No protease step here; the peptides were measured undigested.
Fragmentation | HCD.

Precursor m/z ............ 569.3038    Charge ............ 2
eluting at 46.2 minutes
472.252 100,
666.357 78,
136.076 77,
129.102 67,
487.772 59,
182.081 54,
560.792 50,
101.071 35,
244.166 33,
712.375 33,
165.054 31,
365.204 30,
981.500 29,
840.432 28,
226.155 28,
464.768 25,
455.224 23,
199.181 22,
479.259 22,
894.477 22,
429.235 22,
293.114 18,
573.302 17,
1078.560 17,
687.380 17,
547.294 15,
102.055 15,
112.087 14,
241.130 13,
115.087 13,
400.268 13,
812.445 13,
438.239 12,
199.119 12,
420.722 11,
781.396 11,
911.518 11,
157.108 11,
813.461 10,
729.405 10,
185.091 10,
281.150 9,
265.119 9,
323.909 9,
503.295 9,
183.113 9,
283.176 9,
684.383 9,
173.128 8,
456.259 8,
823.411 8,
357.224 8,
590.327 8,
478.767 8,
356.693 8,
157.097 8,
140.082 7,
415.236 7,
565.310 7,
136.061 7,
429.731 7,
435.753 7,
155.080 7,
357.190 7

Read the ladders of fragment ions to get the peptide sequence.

Precursor m/z 569.3038 at 2+ works out to 1136.593 Da neutral mass.

For the y series, read from the C-terminus and start from water plus a proton (19.018):
y1 182.081: +163.063 = Y
y2 281.150: +99.069 = V
y4 565.310: +284.160 = a gap (could be Q + R, in either order)
y5 666.357: +101.047 = T
y7 894.477: +228.120 = a gap (could be D + L/I, or E + V, in either order)
y8 981.500: +87.023 = S
Subtracting the last y ion from MH+: 156.10 = R

With a proton (1.007) as the starting point, the b ladder from the N-terminus reads:
b ion 357.224: +356.217 = a gap of unknown composition
b ion 472.252: +115.028 = D
b ion 573.302: +101.050 = T
b ion 729.405: +156.103 = R
From: last b ion; to: whole peptide (MH+ - H2O); difference: 390.18 = a gap of unknown composition

Between the cleavages of b 357.224 and y 894.477, by the precursor mass: 113.09 = L/I
Between the cleavages of b 729.405 and y 281.150, by the precursor mass: 128.05 = Q

The matched peptide is RSLDTRQVY, calculated mass 1136.594 Da. The mass differences alone cannot distinguish L from I.

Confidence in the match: 99%
Ion assignments: 182.081 (y1); 281.150 (y2); 565.310 (y4); 666.357 (y5); 894.477 (y7); 981.500 (y8); 357.224 (b3); 472.252 (b4); 573.302 (b5); 729.405 (b6); 365.204 (b6++); 429.235 (b7++); 478.767 (b8++); 455.224 (b4-NH3); 712.375 (b6-NH3); 356.693 (b6-NH3++); 840.432 (b7-NH3); 420.722 (b7-NH3++); 560.792 (prec-NH3++); 101.071 (imm Q); 112.087 (imm R-NH3); 136.076 (imm Y)